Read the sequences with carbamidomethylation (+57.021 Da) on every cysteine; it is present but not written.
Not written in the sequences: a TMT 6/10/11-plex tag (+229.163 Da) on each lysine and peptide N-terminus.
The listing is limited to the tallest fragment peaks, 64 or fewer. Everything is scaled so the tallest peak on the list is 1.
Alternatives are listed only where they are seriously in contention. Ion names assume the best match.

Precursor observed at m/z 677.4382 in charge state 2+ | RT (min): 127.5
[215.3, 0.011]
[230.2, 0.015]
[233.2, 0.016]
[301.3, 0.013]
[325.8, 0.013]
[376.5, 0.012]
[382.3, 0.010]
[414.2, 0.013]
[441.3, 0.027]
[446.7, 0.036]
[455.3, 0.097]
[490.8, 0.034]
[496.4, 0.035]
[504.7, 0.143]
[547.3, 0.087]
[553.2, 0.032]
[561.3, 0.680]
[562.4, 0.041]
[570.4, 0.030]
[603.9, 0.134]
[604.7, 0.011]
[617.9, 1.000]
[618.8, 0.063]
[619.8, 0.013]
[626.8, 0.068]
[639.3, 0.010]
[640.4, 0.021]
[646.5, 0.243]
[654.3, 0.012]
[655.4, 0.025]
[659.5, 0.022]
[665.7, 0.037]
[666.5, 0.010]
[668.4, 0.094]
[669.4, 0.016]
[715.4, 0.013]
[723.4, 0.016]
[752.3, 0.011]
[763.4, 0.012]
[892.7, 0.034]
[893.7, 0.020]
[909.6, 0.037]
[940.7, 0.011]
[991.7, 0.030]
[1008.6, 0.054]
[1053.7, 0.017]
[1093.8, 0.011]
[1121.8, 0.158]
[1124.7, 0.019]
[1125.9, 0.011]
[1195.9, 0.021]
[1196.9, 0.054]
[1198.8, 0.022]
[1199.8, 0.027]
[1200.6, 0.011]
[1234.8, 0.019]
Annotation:
- 570.4: b3
- 909.6: b6
- 455.3: b6++
- 1008.6: b7
- 504.7: b7++
- 1121.8: b8
- 561.3: b8++
- 617.9: b9++
- 553.2: b3-NH3
- 892.7: b6-NH3
- 991.7: b7-NH3
- 668.4: p-H2O++
- 893.7: b6-NH3 M+1
Suggested sequence: AIRPLEVLLT [0.99]
Monoisotopic mass: 1352.8594 Da
Share of listed intensity explained: 65%
Backbone bonds with an ion: 5 of 9
From protein: Centromere/microtubule-binding protein cbf5 (PAPYR_3224, A0ABQ8UN45)
Location: 263-272
Species: Paratrimastix pyriformis
Neutral mass: 1352.862 Da
Peptide ends: one end was not made by the enzyme

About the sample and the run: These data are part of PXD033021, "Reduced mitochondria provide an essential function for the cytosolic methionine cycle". The specimen is from Paratrimastix pyriformis. Recorded for this sample: material: cells; tmt channels: differential centrifugation subcellular fractions (LOPIT). The protein sample was treated with trypsin for digestion. Fragmentation by CID; spectra measured on Orbitrap Fusion. Fragment tolerance: 0.5 m/z.